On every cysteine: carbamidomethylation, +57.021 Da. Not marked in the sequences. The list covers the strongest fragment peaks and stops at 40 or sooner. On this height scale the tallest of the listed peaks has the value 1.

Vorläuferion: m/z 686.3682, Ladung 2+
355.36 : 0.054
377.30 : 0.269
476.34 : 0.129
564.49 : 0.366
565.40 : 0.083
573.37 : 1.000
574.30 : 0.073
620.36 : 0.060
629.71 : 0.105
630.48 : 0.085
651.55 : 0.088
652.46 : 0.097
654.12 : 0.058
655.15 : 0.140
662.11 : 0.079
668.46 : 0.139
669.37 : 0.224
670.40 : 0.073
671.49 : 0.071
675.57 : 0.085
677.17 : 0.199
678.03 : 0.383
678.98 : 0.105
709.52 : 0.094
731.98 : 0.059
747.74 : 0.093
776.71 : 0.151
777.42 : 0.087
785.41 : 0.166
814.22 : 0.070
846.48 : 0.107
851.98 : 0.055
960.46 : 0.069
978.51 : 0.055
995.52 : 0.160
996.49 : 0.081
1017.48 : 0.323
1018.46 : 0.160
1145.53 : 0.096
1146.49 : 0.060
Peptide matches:
1) ILQGNCPIVTEK, very strong, 99%
Calculated monoisotopic mass: 1370.7228 Da
Backbone bonds with an ion: 6 of 11
Source protein: Novel STAND NTPase 3 domain-containing protein (A0A8W8JQM0)
Protein's organism: Magallana gigas
Order not shown by the fragments: C6-I8, T10-K12
Fragment annotation: 355.36 (b3); 377.30 (y3); 476.34 (y4); 564.49 (y10-H2O++); 573.37 (y10++); 668.46 (y6-H2O or b6-H2O); 669.37 (y6-NH3 or b6-NH3); 846.48 (y7); 960.46 (y8); 978.51 (b9-NH3); 995.52 (b9); 996.49 (b9 iso1); 1017.48 (y9); 1018.46 (y9 iso1); 1145.53 (y10); 1146.49 (y10 iso1)

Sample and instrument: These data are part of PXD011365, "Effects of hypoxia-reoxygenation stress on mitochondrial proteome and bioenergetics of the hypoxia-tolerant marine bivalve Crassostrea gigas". The specimen is from Magallana gigas. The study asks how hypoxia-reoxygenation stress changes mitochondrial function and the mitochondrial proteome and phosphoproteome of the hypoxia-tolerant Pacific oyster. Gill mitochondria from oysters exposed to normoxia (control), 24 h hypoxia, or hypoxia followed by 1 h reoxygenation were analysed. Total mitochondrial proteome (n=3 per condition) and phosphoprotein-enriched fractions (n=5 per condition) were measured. Conditions of this sample: material: gill mitochondria; extract: phosphoprotein-enriched mitochondrial proteins. Cleaved with trypsin. Fragments were measured at unit resolution, so match them within 0.5 m/z.